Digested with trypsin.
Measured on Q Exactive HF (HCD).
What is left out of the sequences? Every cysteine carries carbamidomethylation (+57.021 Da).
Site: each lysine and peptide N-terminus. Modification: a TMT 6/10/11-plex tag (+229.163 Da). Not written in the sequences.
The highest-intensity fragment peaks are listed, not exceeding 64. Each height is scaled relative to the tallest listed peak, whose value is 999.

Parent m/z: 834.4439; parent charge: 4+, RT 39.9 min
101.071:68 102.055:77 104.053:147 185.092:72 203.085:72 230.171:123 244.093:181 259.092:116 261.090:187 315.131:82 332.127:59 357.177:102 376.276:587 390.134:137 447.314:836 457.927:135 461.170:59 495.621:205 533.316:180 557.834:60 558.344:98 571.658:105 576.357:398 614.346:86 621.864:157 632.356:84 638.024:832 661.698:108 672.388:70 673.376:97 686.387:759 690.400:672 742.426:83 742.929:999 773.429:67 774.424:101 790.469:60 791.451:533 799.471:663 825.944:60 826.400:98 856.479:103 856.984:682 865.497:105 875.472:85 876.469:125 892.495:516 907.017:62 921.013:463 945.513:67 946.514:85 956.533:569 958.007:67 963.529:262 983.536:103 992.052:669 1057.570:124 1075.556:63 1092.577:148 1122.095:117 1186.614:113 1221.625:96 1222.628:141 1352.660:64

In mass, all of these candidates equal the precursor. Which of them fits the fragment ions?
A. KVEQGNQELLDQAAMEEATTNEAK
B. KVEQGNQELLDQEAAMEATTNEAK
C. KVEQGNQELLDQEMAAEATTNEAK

The answer is A.

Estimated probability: 0.99
Peak labels: 101.071 = imm Q; 102.055 = imm E; 104.053 = imm M; 203.085 = internal-AM; 230.171 = whole tag; 244.093 = internal-DQ; 259.092 = internal-EE; 261.090 = internal-ME; 315.131 = internal-EQG; 332.127 = internal-AME; 357.177 = internal-VEQ; 376.276 = y1; 390.134 = internal-MEE; 447.314 = y2; 461.170 = internal-AMEE; 557.834 = b6++; 558.344 = y3-H2O; 576.357 = y3; 621.864 = b7++; 672.388 = y4-H2O; 673.376 = y4-NH3; 686.387 = b8++; 690.400 = y4; 742.929 = b9++; 774.424 = y5-NH3; 790.469 = b10-H2O++; 791.451 = y5; 799.471 = b10++; 856.984 = b11++; 875.472 = y6-NH3; 892.495 = y6; 921.013 = b12++; 946.514 = y7-NH3; 956.533 = b13++; 963.529 = y7; 983.536 = b14-NH3++; 992.052 = b14++; 1057.570 = b15++; 1075.556 = y8-NH3; 1092.577 = y8; 1122.095 = b16++; 1186.614 = b17++; 1221.625 = y9; 1222.628 = y9 isotope; 1352.660 = y10